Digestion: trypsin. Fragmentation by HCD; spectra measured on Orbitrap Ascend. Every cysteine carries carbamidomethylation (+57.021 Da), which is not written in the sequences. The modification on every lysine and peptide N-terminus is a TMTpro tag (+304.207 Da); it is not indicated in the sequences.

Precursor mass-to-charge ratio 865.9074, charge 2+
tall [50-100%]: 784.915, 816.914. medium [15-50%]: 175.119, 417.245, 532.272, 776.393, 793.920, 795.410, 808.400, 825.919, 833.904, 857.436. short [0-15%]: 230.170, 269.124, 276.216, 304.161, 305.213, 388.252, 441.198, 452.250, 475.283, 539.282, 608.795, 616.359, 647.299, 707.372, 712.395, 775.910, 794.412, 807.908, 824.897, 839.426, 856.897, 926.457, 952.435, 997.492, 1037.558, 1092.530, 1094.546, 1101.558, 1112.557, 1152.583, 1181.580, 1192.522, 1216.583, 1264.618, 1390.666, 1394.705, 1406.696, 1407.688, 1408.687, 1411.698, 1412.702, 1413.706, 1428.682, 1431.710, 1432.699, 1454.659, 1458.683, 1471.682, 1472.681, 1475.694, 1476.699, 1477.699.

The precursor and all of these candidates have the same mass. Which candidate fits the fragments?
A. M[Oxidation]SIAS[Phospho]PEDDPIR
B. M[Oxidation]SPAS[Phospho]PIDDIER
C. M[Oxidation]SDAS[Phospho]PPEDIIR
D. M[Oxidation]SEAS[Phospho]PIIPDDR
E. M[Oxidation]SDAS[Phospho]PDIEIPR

B
How many b and y ions match? 4 for A, 10 for B, 4 for C, 4 for D and 4 for E.

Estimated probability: 90%
Identified fragments: 175.119 = y1, 304.161 = y2, 305.213 = tag ion, 417.245 = y3, 441.198 = int PIDD, 452.250 = b1, 475.283 = b2-CH4SO, 532.272 = y4, 539.282 = b2, 647.299 = y5, 707.372 = b4, 776.393 = b5-H3PO4, 816.914 = p-H3PO4(2+), 833.904 = p-CH4SO(2+), 839.426 = y7-H2O, 856.897 = p-H2O(2+), 857.436 = y7, 926.457 = y8-H3PO4, 997.492 = y9-H3PO4, 1094.546 = y10-H3PO4, 1101.558 = b8-H3PO4, 1181.580 = y11-H3PO4, 1192.522 = y10, 1216.583 = b9-H3PO4